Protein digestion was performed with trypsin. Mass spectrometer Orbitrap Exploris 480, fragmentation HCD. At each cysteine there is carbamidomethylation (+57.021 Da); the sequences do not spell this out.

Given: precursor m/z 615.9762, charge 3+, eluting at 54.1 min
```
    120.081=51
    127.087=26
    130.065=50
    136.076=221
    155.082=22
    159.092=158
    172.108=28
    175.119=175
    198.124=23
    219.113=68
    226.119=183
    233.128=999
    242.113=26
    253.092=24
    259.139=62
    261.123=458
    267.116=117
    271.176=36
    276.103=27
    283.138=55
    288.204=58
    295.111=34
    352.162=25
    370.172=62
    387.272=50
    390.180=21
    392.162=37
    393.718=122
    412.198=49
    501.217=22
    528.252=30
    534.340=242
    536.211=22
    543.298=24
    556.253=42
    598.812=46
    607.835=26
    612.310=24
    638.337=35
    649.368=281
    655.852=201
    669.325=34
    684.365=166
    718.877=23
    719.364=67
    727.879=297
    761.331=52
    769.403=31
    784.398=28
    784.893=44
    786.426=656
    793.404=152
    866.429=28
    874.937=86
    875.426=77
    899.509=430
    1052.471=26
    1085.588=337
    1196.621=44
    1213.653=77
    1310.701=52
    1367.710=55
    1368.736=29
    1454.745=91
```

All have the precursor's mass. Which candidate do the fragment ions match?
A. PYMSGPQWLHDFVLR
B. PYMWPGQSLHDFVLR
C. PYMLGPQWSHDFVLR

PYMSGPQWLHDFVLR, candidate A. Tally of matched b and y ions: 23 for A, 14 for B and 13 for C.

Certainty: near certain
Matched peaks:
mz,ion
233.13,a2
786.43,y6
261.12,b2
899.51,y7
1085.59,y8
727.88,y12^2
649.37,y5
534.34,y4
136.08,imm(Y)
655.85,y10^2
226.12,internal-PQ
175.12,y1
684.37,y11^2
159.09,imm(W)
793.40,y13^2
393.72,y6^2
267.12,internal-YM-28
1454.75,y12
874.94,y14^2
1213.65,y9
719.36,y12-17^2
370.17,internal-SGPQ
288.20,y2
283.14,internal-GPQ
1367.71,y11
761.33,b7
1310.70,y10
120.08,imm(F)
387.27,y3
412.20,internal-PQW
598.81,y9-17^2
784.89,y13-17^2
1196.62,y9-17
392.16,b3
271.18,y2-17
295.11,internal-YM
769.40,y6-17
866.43,y14-17^2
784.40,y13-18^2
276.10,internal-MSG
242.11,internal-SGP
127.09,internal-GP-28
543.30,y8^2
253.09,internal-HD
718.88,y12-18^2
198.12,internal-PQ-28
155.08,internal-GP
536.21,b5